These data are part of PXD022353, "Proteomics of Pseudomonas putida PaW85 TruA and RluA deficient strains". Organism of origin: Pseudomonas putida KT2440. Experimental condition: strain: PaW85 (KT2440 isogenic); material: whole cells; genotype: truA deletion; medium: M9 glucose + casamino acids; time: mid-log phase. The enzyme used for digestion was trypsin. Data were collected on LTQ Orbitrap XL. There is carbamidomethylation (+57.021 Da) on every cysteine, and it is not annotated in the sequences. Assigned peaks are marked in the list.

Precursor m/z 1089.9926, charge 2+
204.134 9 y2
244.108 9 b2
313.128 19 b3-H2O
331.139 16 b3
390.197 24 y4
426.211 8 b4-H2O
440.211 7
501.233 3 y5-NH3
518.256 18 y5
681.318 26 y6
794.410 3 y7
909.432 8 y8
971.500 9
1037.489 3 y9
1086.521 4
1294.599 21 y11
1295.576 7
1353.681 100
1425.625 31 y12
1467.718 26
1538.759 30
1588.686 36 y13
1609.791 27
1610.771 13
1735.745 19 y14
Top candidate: GWSLFYMEQQDLYQGEGK
ID confidence: secure, 99%
Runners-up: -
Elemental formula: C99H139N23O31S
Monoisotopic mass: 2177.9728 Da
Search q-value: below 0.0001
Protein's organism: Pseudomonas putida
Precursor neutral mass: 2177.971 Da